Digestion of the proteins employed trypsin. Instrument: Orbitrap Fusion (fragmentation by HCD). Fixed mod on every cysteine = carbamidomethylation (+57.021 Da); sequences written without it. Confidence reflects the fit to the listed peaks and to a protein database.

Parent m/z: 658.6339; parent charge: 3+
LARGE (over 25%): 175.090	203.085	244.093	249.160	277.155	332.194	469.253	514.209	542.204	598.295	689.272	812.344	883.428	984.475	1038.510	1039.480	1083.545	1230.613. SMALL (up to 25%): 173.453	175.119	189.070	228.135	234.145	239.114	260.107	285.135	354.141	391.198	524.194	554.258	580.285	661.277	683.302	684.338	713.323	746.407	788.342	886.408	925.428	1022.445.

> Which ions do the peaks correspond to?
332.19: y3, 469.25: y4, 598.30: y5, 713.32: y6, 883.43: y8, 984.48: y9, 1083.55: y10, 1230.61: y11, 684.34: y12^2, 886.41: y16^2, 203.09: b2, 260.11: b3, 580.29: y5-18, 175.09: a2, 189.07: int MG, 239.11: int TH, 285.14: int HF, 354.14: int DTH

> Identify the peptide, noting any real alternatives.
1. AMGMDTHFVTGLDEHGQK (firm)

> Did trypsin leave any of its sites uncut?
The peptide contains none.